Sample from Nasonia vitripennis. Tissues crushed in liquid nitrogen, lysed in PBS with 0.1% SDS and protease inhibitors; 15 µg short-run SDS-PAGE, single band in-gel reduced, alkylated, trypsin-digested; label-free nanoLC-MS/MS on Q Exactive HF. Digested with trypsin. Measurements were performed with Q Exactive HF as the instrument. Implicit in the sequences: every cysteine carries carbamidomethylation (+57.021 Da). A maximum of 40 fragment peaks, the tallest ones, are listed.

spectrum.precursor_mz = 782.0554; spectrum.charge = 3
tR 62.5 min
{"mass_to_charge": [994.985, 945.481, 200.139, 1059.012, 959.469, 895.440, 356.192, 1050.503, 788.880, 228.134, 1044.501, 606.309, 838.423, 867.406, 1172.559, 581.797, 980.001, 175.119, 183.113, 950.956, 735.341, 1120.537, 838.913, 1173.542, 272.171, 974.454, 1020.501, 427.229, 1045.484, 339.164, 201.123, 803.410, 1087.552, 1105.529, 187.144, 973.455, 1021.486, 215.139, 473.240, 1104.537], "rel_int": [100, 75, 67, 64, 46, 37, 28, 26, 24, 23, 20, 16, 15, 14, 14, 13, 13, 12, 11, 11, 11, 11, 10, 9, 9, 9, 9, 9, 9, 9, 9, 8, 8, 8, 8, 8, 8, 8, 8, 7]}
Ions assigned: 994.985 -> y17^2, 945.481 -> y8, 200.139 -> a2, 1059.012 -> y18^2, 959.469 -> y16^2, 895.440 -> y15^2, 356.192 -> b3, 1050.503 -> y18-NH3^2, 788.880 -> y13^2, 228.134 -> b2, 606.309 -> y5, 838.423 -> y14^2, 175.119 -> y1, 183.113 -> IS-H2O internal, 950.956 -> y16-NH3^2, 735.341 -> y6, 427.229 -> b4, 339.164 -> b3-NH3, 201.123 -> IS internal, 473.240 -> y8^2
Call: NLQAQNVCSRLDPLEACISR [99%]
Molecular formula: C95H162N32O33S2; Precursor error: +0.9 ppm; Bonds covered: 10 of 19; Source protein: Bleomycin hydrolase (100117484, A0A7M7H9Q7); Observed mass: 2343.144 Da